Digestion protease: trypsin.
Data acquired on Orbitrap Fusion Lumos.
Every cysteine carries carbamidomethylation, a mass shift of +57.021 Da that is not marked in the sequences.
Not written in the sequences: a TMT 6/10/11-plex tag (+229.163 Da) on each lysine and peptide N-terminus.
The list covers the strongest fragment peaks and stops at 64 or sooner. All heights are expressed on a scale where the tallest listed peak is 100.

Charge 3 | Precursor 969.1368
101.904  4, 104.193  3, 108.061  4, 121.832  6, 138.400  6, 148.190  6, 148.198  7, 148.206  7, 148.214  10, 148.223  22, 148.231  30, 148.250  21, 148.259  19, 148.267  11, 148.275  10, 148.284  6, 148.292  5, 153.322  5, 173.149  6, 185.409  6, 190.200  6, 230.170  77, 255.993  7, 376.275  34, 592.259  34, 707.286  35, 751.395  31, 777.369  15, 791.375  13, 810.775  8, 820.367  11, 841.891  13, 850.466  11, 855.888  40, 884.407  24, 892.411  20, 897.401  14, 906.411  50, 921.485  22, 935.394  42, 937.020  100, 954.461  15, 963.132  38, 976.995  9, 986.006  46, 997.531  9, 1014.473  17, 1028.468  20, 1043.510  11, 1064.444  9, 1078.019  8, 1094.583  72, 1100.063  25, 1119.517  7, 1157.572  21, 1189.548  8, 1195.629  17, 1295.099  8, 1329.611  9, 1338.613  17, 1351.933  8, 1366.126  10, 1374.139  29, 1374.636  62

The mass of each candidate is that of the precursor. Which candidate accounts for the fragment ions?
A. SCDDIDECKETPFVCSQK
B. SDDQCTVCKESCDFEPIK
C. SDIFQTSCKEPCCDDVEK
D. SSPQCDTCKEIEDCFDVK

Option A, SCDDIDECKETPFVCSQK. How many b and y ions match? 21 for A, 2 for B, 3 for C and 2 for D.

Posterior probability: 99%
Annotation: 376.28 y1 | 751.40 y4 | 850.47 y5 | 997.53 y6 | 1094.58 y7 | 1195.63 y8 | 921.49 y11++ | 986.01 y12++ | 1043.51 y13++ | 1100.06 y14++ | 1157.57 y15++ | 1295.10 y17++ | 592.26 b3 | 707.29 b4 | 820.37 b5 | 935.39 b6 | 1064.44 b7 | 791.38 b9++ | 855.89 b10++ | 906.41 b11++ | 1028.47 b13++ | 977.00 y12-H2O++ | 897.40 b11-H2O++ | 963.13 p-H2O+++ | 230.17 intact tag